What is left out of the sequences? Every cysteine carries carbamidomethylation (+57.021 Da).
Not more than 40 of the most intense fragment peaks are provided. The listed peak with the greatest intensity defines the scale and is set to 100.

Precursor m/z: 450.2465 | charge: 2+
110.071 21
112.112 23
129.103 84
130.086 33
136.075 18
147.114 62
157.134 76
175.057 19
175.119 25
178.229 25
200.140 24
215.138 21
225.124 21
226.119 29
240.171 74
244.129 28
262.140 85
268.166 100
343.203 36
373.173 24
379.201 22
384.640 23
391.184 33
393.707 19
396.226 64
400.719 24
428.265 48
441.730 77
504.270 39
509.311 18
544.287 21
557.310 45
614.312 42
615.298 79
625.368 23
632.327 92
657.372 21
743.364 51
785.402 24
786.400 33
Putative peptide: no reliable match
Precursor neutral mass: 898.478 Da

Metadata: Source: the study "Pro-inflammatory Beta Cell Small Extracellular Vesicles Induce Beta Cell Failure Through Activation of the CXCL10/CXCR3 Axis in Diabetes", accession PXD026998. The sample under study is from Mus musculus. Recorded for this sample: strain: MIN6; material: small extracellular vesicles from beta cells; treatment: pro-inflammatory cytokines. Peptides were generated by digestion with trypsin. Instrument: Orbitrap Fusion Lumos (fragmentation by HCD).